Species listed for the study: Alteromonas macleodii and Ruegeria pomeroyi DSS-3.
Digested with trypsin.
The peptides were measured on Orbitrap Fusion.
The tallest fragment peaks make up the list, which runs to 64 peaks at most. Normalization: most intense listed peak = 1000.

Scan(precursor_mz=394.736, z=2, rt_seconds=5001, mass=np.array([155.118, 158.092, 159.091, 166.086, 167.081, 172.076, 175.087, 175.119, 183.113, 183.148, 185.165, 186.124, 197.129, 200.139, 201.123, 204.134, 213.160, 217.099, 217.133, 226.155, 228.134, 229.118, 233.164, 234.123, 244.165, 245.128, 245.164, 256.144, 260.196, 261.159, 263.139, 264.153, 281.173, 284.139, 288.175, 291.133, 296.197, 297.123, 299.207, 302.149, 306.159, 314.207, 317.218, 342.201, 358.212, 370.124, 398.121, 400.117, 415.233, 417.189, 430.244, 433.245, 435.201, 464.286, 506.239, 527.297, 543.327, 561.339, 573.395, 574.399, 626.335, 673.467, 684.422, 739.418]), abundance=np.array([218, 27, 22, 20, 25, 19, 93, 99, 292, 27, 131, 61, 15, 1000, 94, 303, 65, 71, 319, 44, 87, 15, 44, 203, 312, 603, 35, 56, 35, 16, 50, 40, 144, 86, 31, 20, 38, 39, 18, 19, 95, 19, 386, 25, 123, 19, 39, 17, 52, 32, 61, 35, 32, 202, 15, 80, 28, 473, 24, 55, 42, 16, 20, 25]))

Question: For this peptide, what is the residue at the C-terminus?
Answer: Lysine (K)

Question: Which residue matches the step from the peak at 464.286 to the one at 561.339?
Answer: Observed 97.053, residue mass 97.053, matched to proline (P).

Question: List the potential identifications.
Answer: NLPFIGK
Confidence: good, 95%

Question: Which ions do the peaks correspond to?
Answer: 204.134 is y2, 317.218 is y3, 464.286 is y4, 561.339 is y5, 281.173 is y5^2, 228.134 is b2, 186.124 is y2-H2O, 299.207 is y3-H2O, 200.139 is a2, 358.212 is int. LPF, 415.233 is int. PFIG

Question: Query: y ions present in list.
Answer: y2, y3, y4 and y5.

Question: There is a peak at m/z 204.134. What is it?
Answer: mz=204.134; ion=y2; description=the last 2 residues (GK), charge 1+

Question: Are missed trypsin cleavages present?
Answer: There are none.